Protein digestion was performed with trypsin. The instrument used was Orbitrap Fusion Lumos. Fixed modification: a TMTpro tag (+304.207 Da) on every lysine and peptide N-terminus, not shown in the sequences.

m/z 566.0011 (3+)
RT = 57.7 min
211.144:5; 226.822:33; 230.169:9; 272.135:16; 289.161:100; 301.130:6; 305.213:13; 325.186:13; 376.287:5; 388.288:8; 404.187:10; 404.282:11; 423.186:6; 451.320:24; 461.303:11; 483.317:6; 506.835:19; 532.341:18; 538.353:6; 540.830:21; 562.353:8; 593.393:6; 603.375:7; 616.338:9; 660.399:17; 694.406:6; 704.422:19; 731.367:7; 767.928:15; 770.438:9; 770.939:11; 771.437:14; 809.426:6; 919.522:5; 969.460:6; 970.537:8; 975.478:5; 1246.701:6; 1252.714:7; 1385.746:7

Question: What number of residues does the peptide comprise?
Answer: Length: 9 residues.

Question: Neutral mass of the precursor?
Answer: Neutral mass: 1694.981 Da; formula: (m/z − 1.00728) × 3.

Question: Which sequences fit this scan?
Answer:
#1 KLDDVLN[Deamidated]NR	high

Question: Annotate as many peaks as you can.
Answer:
ion	m/z
y2+	289.161
b4++	540.830
b7++	704.422
y2-NH3+	272.135
tag ion	305.213
y3+	404.187
y5+	616.338
y6+	731.367
b3++	483.317